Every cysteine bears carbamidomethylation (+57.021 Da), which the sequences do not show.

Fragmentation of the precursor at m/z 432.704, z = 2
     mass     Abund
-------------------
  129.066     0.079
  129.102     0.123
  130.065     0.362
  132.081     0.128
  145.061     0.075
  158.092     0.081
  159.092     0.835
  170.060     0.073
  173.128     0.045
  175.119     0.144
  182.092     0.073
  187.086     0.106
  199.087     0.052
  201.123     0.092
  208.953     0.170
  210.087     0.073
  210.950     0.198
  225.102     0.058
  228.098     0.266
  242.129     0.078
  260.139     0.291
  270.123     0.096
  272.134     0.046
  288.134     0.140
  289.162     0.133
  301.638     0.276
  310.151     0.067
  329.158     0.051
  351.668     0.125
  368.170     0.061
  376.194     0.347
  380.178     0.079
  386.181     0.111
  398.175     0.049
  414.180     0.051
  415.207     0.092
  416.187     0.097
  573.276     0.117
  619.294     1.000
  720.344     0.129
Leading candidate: GSTWGSGGR - 0.99
Modified residues: none
Formula: C35H53N13O13
Calculated monoisotopic mass: 863.3886 Da
Matched intensity: 66%
Bonds covered: 5 of 8
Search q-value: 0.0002
Organism: Homo sapiens
Measured neutral mass: 863.393 Da
Fragment ions:
- y1, 175.119
- y3, 289.162
- y4, 376.194
- y6, 619.294
- y6++, 310.151
- y7, 720.344
- b2, 145.061
- y1-NH3, 158.092
- y3-NH3, 272.134
- y5-H2O, 415.207
- y5-NH3, 416.187
- y6-NH3++, 301.638
- y7-H2O++, 351.668
- b3-H2O, 228.098
- b4-H2O, 414.180
- int. TW-CO, 260.139
- int. TW-H2O, 270.123
- int. TW, 288.134
- Imm-W, 159.092

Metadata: Sample from Homo sapiens. Recorded for this sample: material: lens fiber cells; extract: urea-insoluble fraction; lens region: cortex. Proteins were subjected to digestion with trypsin. Fragment spectra were generated by HCD and measured on Q Exactive.